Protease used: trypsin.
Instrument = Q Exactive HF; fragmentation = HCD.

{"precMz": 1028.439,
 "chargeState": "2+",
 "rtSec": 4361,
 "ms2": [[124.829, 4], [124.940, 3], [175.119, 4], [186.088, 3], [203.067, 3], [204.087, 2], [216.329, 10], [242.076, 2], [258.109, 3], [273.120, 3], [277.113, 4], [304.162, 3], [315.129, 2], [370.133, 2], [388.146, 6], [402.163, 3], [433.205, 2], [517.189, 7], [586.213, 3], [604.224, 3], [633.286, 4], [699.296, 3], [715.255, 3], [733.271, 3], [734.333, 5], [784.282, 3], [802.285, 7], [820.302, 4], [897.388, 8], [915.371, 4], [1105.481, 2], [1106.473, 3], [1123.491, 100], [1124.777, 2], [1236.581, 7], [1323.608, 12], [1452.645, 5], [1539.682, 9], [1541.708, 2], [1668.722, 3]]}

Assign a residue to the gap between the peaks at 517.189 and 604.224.
Peak-to-peak difference 87.035; matches serine (S), residue mass 87.032.

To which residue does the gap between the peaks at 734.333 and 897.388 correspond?
The two peaks differ by 163.055; this matches tyrosine (Y), residue mass 163.063.

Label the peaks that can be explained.
175.119: y1, 304.162: y2, 433.205: y3, 633.286: y5, 734.333: y6, 897.388: y7, 1123.491: y9, 1236.581: y10, 1323.608: y11, 1452.645: y12, 1539.682: y13, 1668.722: y14, 203.067: b2, 388.146: b4, 517.189: b5, 604.224: b6, 733.271: b7, 820.302: b8, 1105.481: y9-18, 1106.473: y9-17, 242.076: b3-18, 370.133: b4-18, 586.213: b6-18, 715.255: b7-18, 802.285: b8-18, 915.371: b9-18, 186.088: internal GQ, 258.109: internal QE, 273.120: internal SGQ, 315.129: internal GQE, 402.163: internal SGQE

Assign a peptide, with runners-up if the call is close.
DSGQESESIPEYTAEEER [firm, 99%]

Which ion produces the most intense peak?
Peak m/z 1123.491 -> y9: the last 9 residues (PEYTAEEER), charge 1+.

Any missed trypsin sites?
Count: 0.

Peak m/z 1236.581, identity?
The peak at m/z 1236.581 is the ion y10, which here means the last 10 residues (IPEYTAEEER), charge 1+.